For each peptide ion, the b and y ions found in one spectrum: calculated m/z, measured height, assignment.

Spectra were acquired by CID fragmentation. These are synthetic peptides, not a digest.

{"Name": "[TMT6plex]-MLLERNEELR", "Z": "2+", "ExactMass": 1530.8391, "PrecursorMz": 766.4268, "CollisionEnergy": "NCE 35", "peaks": {"288.203": [0.60, "y2+"],"361.211": [0.07, "b1+"],"408.720": [0.02, "y6++"],"417.246": [0.17, "y3+"],"473.241": [0.02, "y7++"],"474.295": [0.10, "b2+"],"493.786": [0.02, "b6++"],"529.783": [0.04, "y8++"],"546.288": [0.03, "y4+"],"558.308": [0.09, "b7++"],"586.325": [0.05, "y9++"],"587.379": [0.10, "b3+"],"622.829": [0.14, "b8++"],"660.331": [0.17, "y5+"],"679.371": [0.21, "b9++"],"716.421": [0.36, "b4+"],"816.432": [0.21, "y6+"],"872.523": [0.08, "b5+"],"945.475": [0.03, "y7+"],"986.565": [0.04, "b6+"],"1058.559": [0.02, "y8+"],"1115.608": [0.30, "b7+"],"1171.643": [0.02, "y9+"],"1244.651": [1.00, "b8+"],"1357.735": [0.28, "b9+"]}}

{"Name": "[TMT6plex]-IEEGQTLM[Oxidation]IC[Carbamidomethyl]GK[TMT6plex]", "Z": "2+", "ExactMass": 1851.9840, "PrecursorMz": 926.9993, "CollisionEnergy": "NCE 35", "peaks": {"472.297": [0.50, "b2+"],"593.328": [1.00, "y3+"],"601.339": [1.00, "b3+"],"706.412": [0.50, "y4+"],"786.419": [0.50, "b5+"],"853.447": [0.50, "y5+"],"887.467": [1.00, "b6+"],"1000.551": [1.00, "b7+"],"1252.659": [0.50, "y9+"]}}

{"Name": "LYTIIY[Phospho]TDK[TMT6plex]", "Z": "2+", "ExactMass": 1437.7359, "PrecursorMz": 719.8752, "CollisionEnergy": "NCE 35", "peaks": {"277.155": [0.06, "b2+"],"376.276": [0.34, "y1+"],"378.202": [0.19, "b3+"],"491.303": [0.35, "y2+"],"531.278": [0.31, "y6++"],"581.802": [0.56, "y7++"],"592.350": [0.48, "y3+"],"604.370": [0.14, "b5+"],"663.333": [0.08, "y8++"],"835.380": [1.00, "y4+"],"847.400": [0.22, "b6+"],"948.464": [0.95, "y5+"],"1061.548": [0.24, "y6+"],"1063.475": [0.12, "b8+"],"1162.596": [0.10, "y7+"]}}

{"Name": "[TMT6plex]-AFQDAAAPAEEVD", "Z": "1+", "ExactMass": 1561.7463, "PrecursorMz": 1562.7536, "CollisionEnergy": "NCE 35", "peaks": {"448.276": [0.02, "b2+"],"576.334": [0.06, "b3+"],"659.288": [0.03, "y6+"],"691.361": [0.62, "b4+"],"730.325": [0.01, "y7+"],"762.398": [0.31, "b5+"],"833.435": [0.63, "b6+"],"904.473": [1.00, "b7+"],"1001.525": [0.02, "b8+"],"1072.562": [0.08, "b9+"],"1201.605": [0.15, "b10+"],"1330.648": [0.25, "b11+"],"1429.716": [0.28, "b12+"]}}

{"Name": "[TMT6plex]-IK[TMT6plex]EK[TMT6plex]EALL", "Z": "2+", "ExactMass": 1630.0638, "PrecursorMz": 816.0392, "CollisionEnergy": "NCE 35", "peaks": {"343.254": [0.02, "b1+"],"593.910": [0.13, "b4++"],"644.916": [0.05, "y7++"],"693.950": [1.00, "b6++"],"700.512": [0.07, "b2+"],"750.492": [0.52, "b7++"],"802.524": [0.09, "y5+"],"829.555": [0.08, "b3+"],"931.566": [0.04, "y6+"],"1288.824": [0.05, "y7+"]}}

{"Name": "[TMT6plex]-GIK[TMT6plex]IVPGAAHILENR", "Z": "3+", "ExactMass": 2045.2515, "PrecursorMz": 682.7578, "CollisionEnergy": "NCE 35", "peaks": {"287.192": [0.02, "b1+"],"289.162": [0.07, "y2+"],"379.270": [0.14, "b3++"],"391.219": [0.01, "y6++"],"400.276": [0.02, "b2+"],"418.204": [0.02, "y3+"],"435.812": [0.37, "b4++"],"485.347": [1.00, "b5++"],"531.289": [0.06, "y4+"],"539.294": [0.13, "y10++"],"562.384": [0.04, "b7++"],"597.902": [0.09, "b8++"],"633.421": [0.09, "b9++"],"644.373": [0.08, "y5+"],"645.370": [0.03, "y12++"],"701.950": [0.11, "b10++"],"757.534": [0.03, "b3+"],"758.492": [0.08, "b11++"],"781.432": [0.05, "y6+"],"815.034": [0.05, "b12++"],"823.999": [0.04, "y13++"],"852.469": [0.07, "y7+"],"870.618": [0.05, "b4+"],"879.556": [0.09, "b13++"],"880.541": [0.07, "y14++"],"923.506": [0.02, "y8+"],"936.577": [0.10, "b14++"],"969.686": [0.09, "b5+"],"980.527": [0.02, "y9+"],"1077.580": [0.49, "y10+"],"1176.648": [0.02, "y11+"],"1194.797": [0.01, "b8+"],"1265.835": [0.03, "b9+"]}}

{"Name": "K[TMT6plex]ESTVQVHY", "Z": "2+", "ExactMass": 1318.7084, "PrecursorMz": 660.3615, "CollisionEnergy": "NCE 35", "peaks": {"319.140": [0.35, "y2+"],"387.732": [0.03, "b5++"],"418.208": [0.07, "y3+"],"451.761": [0.08, "b6++"],"481.733": [0.02, "y8++"],"487.308": [0.10, "b2+"],"501.295": [0.15, "b7++"],"546.267": [0.06, "y4+"],"569.825": [0.88, "b8++"],"574.340": [0.03, "b3+"],"645.336": [0.05, "y5+"],"675.387": [0.05, "b4+"],"746.383": [0.04, "y6+"],"774.456": [0.17, "b5+"],"833.415": [0.04, "y7+"],"902.514": [0.32, "b6+"],"1001.583": [1.00, "b7+"]}}

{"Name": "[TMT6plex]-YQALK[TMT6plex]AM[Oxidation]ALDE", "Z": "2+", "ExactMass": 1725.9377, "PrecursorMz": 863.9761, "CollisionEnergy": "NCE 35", "peaks": {"376.171": [0.06, "y3+"],"393.234": [0.04, "b1+"],"521.292": [0.13, "b2+"],"531.839": [0.15, "b5++"],"567.358": [0.13, "b6++"],"568.315": [0.06, "y8++"],"592.329": [0.06, "b3+"],"603.834": [0.02, "y9++"],"640.875": [0.24, "b7++"],"665.281": [0.02, "y6+"],"667.863": [0.02, "y10++"],"676.394": [0.24, "b8++"],"705.413": [0.09, "b4+"],"732.936": [0.33, "b9++"],"790.450": [1.00, "b10++"],"1022.539": [0.06, "y7+"],"1062.671": [0.07, "b5+"],"1133.708": [0.06, "b6+"],"1135.623": [0.02, "y8+"],"1206.660": [0.04, "y9+"],"1334.719": [0.02, "y10+"],"1351.781": [0.02, "b8+"]}}

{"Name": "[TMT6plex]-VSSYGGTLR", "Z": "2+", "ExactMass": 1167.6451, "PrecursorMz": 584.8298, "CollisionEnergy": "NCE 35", "peaks": {"175.119": [0.14, "y1+"],"288.203": [0.03, "y2+"],"329.239": [0.35, "b1+"],"377.198": [0.02, "y7++"],"389.251": [0.02, "y3+"],"416.271": [0.13, "b2+"],"420.714": [0.02, "y8++"],"446.272": [0.05, "y4+"],"503.303": [0.26, "b3+"],"666.366": [0.34, "b4+"],"723.387": [0.17, "b5+"],"753.389": [0.24, "y7+"],"780.409": [0.21, "b6+"],"840.421": [1.00, "y8+"],"881.457": [0.61, "b7+"],"994.541": [0.36, "b8+"]}}

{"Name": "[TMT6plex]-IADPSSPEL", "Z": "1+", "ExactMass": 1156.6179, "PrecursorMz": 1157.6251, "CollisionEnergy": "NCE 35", "peaks": {"343.254": [0.03, "b1+"],"358.197": [0.02, "y3+"],"414.291": [0.06, "b2+"],"529.318": [1.00, "b3+"],"626.371": [0.01, "b4+"],"629.314": [0.05, "y6+"],"713.403": [0.07, "b5+"],"744.341": [0.01, "y7+"],"800.435": [0.25, "b6+"],"1026.531": [0.16, "b8+"]}}

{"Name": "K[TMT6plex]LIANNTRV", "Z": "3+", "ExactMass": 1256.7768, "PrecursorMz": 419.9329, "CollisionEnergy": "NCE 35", "peaks": {"236.178": [0.02, "b2++"],"274.187": [0.04, "y2+"],"292.720": [0.39, "b3++"],"302.164": [0.15, "y5++"],"328.239": [0.66, "b4++"],"337.683": [0.49, "y6++"],"375.235": [0.47, "y3+"],"385.260": [0.39, "b5++"],"394.225": [0.53, "y7++"],"442.282": [0.19, "b6++"],"450.767": [0.02, "y8++"],"471.349": [1.00, "b2+"],"489.278": [0.19, "y4+"],"492.806": [0.04, "b7++"],"570.856": [0.35, "b8++"],"584.433": [0.51, "b3+"],"603.321": [0.41, "y5+"],"655.470": [0.11, "b4+"],"674.358": [0.43, "y6+"],"769.513": [0.01, "b5+"],"787.442": [0.01, "y7+"]}}

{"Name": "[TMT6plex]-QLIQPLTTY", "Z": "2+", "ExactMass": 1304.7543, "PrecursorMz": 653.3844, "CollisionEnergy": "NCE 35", "peaks": {"283.129": [0.20, "y2+"],"384.177": [0.12, "y3+"],"471.313": [0.07, "b2+"],"497.261": [0.03, "y4+"],"584.397": [0.27, "b3+"],"594.313": [0.81, "y5+"],"712.456": [1.00, "b4+"],"722.372": [0.20, "y6+"],"922.592": [0.29, "b6+"],"948.540": [0.02, "y8+"],"1023.640": [0.46, "b7+"],"1124.688": [0.05, "b8+"]}}

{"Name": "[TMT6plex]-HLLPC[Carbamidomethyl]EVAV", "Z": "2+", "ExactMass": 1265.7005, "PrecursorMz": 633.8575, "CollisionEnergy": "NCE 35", "peaks": {"425.744": [0.02, "b5++"],"480.313": [0.03, "b2+"],"490.265": [0.42, "b6++"],"539.799": [0.88, "b7++"],"575.318": [1.00, "b8++"],"577.265": [0.02, "y5+"],"593.397": [0.53, "b3+"],"674.318": [0.24, "y6+"],"787.402": [0.02, "y7+"],"850.481": [0.02, "b5+"],"979.523": [0.04, "b6+"],"1078.592": [0.02, "b7+"]}}